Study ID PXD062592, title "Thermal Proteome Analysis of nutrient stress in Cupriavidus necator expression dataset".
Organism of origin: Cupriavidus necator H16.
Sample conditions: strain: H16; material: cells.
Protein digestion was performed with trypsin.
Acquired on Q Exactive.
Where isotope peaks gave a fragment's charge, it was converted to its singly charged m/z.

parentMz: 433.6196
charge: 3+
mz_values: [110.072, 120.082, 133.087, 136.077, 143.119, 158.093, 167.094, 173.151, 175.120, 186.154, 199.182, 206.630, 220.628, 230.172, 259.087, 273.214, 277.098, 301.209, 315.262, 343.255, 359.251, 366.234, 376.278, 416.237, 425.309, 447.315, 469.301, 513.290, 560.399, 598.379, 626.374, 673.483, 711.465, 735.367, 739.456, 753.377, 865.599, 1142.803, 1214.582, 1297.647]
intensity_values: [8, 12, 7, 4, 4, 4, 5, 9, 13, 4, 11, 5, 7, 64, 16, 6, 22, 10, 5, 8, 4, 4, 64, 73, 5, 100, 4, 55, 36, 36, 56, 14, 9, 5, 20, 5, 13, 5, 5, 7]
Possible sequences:
1. (+229.16)-ADPILIAK(+229.16) (99%)
PTMs: a TMT 6/10/11-plex tag on the N-terminus and a TMT 6/10/11-plex tag on K8
Molecular formula: C55[13C]8H109N11[15N]2O15
Mass error: -0.4 ppm
Explained intensity: 73%
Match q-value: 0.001
Protein's organism: Cupriavidus necator
Precursor neutral mass: 1297.837 Da
Peak assignments: [(447.32, "y2"), (416.24, "b2"), (376.28, "y1"), (230.17, "tag ion"), (626.37, "b4"), (513.29, "b3"), (598.38, "a4"), (560.40, "y3"), (739.46, "b5"), (673.48, "y4"), (301.21, "b1"), (711.47, "a5"), (273.21, "a1"), (359.25, "y1-NH3")]